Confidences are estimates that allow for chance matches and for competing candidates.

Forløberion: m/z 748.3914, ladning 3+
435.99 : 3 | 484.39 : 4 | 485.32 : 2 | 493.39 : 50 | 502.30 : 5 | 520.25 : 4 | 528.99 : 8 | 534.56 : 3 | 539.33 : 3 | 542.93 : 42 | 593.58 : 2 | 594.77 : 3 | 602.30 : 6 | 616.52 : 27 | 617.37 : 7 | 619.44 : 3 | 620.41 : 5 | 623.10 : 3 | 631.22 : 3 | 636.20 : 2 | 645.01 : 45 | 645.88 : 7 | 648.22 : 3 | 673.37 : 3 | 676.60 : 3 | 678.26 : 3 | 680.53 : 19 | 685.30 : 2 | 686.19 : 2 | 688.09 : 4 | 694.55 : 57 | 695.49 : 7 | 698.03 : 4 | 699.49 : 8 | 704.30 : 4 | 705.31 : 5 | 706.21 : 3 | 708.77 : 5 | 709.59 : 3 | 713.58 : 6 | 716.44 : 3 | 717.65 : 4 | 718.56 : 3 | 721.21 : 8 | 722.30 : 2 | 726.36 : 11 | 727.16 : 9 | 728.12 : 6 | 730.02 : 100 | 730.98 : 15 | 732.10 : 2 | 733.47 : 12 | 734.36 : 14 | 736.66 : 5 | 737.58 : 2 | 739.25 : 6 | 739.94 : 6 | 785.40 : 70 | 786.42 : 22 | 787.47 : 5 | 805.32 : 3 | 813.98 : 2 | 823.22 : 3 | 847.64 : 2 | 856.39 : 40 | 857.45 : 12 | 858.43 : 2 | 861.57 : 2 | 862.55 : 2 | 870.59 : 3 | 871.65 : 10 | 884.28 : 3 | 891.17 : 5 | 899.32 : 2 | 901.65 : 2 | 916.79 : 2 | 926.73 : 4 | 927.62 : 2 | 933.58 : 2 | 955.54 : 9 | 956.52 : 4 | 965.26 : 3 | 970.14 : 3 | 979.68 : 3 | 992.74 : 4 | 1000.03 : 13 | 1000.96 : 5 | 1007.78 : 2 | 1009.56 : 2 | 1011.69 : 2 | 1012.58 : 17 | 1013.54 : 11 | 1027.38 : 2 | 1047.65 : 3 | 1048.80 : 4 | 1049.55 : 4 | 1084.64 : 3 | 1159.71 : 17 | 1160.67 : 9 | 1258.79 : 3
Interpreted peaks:
502.30 y4
785.40 y7
856.39 y8
955.54 y9
1012.58 y10
1159.71 y11
1258.79 y12
620.41 b5
733.47 b6
493.39 b8 2+
1084.64 b9
616.52 b10 2+
645.01 b11 2+
694.55 b12 2+
730.02 b13 2+
871.65 b16 2+
602.30 b5-H2O
716.44 b6-NH3
542.93 b9 2+ or b15 3+
786.42 y7 13C
857.45 y8 13C
956.52 y9 13C
1013.54 y10 13C
1160.67 y11 13C
Rank 1: (+43.01)-SRYGLIHDVFGVAPADQNIK
ID confidence: leaning, 65%

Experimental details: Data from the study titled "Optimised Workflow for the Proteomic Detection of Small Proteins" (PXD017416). Organism of origin: Bacillus subtilis subsp. subtilis str. 168. Experimental condition: strain: 168 trp+; material: cells; extract: Lys-C digest; method: LTQ Orbitrap Elite, CID. The method of fragmentation was CID. Low-resolution MS/MS; allow 0.5 m/z on fragment masses.